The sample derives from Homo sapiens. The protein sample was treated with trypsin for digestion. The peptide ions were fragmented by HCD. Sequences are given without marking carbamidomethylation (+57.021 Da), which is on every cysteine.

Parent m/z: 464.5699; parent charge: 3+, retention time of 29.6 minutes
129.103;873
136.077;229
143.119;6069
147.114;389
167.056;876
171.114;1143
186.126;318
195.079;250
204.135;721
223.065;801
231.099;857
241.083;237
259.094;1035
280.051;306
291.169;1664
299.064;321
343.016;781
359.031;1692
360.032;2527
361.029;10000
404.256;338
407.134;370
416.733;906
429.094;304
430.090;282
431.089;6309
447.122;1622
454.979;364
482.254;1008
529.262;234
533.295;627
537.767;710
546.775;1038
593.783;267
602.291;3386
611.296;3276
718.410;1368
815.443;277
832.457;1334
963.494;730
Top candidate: AVEEMNGKEISGK (0.99)
Calculated mass: 1390.6762 Da
Intensity explained: 50%
Observed mass: 1390.688 Da
Annotated peaks: y1-H2O 129.103, a2 143.119, y1 147.114, b2 171.114, y2-H2O 186.126, y2 204.135, int. EE-CO 231.099, int. EE-H2O 241.083, int. EE 259.094, y3 291.169, y4 404.256, y8 2+ 416.733, y9 2+ 482.254, y5 533.295, y10-H2O 2+ 537.767, y10 2+ 546.775, y11-H2O 2+ 602.291, y11 2+ 611.296, y7 718.410, y8 832.457, y9 963.494